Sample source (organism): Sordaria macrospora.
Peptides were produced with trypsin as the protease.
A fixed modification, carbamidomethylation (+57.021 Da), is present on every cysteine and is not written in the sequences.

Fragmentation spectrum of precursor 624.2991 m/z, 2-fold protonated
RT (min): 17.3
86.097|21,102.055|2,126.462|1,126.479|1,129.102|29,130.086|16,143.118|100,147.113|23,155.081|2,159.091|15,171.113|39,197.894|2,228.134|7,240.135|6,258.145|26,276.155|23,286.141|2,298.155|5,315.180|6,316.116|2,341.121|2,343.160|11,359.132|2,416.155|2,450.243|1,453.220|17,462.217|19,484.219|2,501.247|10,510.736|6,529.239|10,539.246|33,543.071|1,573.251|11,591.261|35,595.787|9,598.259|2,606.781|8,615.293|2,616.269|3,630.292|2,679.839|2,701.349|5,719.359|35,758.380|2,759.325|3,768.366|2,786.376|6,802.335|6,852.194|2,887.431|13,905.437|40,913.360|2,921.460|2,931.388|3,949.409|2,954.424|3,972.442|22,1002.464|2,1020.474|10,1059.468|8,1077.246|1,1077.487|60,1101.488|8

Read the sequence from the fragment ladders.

The neutral mass calculated from the precursor m/z 624.2991 and charge 2+ is 1246.584 Da.

The y series goes from the C-terminus, and its starting value is water plus a proton (19.018):
y1 147.113: +128.095 = K
y2 276.155: +129.042 = E
y ion 462.217: +186.062 = a mass that would fit W, or A + D, or E + G
y ion 591.261: +129.044 = E
y ion 719.359: +128.098 = K
y ion 905.437: +186.078 = W
y ion 1077.487: +172.050 = a mass that would fit D + G
Going from the last y ion to the whole peptide (MH+): 170.10 = a mass that would fit A + V, or G + L/I

b series (read from the N-terminus; start 1.007, a proton):
b2 171.113: +170.106 = a mass that would fit A + V, or G + L/I
b3 228.134: +57.021 = G
b4 343.160: +115.026 = D
b5 529.239: +186.079 = W
b7 786.376: +257.137 = a mass that would fit E + K, or R + T
b ion 972.442: +186.066 = a mass that would fit W, or A + D, or E + G
b ion 1101.488: +129.046 = E
Mass difference, last b ion to MH+ minus H2O: 128.09 = K

Reading, N- to C-terminus: {170.106}GDWKE{186.066}EK (unresolved stretches are given as masses).

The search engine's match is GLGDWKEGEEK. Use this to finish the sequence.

GL accounts for the 170.106 gap (calc. 170.106).
GE accounts for the 186.066 gap (calc. 186.064).
The peptide's calculated mass is 1246.583 Da.

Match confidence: confident, 99%
Matched peaks:
147.113,y1
276.155,y2
462.217,y4
591.261,y5
719.359,y6
905.437,y7
453.220,y7++
510.736,y8++
1077.487,y9
539.246,y9++
595.787,y10++
171.113,b2
228.134,b3
343.160,b4
529.239,b5
786.376,b7
972.442,b9
1101.488,b10
129.102,y1-H2O
130.086,y1-NH3
258.145,y2-H2O
573.251,y5-H2O
701.349,y6-H2O
887.431,y7-H2O
1059.468,y9-H2O
768.366,b7-H2O
954.424,b9-H2O
143.118,a2
501.247,a5
758.380,a7
615.293,parent-H2O++
286.141,internal-LGD
315.180,internal-WK
316.116,internal-EGE
359.132,internal-GDW
86.097,L/I immonium
102.055,E immonium
159.091,W immonium